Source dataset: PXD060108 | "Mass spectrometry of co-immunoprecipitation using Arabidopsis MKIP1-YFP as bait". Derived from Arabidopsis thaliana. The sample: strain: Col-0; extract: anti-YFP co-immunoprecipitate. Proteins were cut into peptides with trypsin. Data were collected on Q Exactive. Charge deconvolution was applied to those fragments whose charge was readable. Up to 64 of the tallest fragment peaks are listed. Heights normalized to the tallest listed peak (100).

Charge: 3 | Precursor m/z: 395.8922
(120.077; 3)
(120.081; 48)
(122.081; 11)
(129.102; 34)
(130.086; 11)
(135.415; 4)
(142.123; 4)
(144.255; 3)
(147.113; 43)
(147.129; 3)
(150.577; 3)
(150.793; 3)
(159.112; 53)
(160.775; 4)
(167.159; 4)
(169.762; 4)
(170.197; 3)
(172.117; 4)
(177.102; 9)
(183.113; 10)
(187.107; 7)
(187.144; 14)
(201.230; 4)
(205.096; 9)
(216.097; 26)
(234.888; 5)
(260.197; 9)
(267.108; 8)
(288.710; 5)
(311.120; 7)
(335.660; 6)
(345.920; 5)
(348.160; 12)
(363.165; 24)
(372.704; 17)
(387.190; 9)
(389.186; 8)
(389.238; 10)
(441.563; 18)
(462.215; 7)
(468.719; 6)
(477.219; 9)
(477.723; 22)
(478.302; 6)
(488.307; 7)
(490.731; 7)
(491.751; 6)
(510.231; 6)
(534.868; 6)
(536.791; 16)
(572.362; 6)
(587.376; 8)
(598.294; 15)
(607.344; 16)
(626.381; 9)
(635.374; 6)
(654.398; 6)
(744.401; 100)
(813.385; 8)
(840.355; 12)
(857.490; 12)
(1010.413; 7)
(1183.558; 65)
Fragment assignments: y_1 +K (147.113), y_2 +L (260.197), y_4 +FA (478.302), y_5 +E (607.344), y_6 +H (744.401), y_6^2 (372.704), y_7 +I (857.490), y_9^2 +TN (536.791), y_1-H2O (129.102), y_1-NH3 (130.086), a_2 (187.144), immonium F (120.081)
Leading candidate: LTNIHEFALK
Confidence: 99%
Chemical formula: C55H88N14O15
Theoretical neutral mass: 1184.6554 Da
Explained intensity: 39%
Bonds covered: 7 of 9
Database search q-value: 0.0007
Stretches of unproven order: T2-N3, F7-A8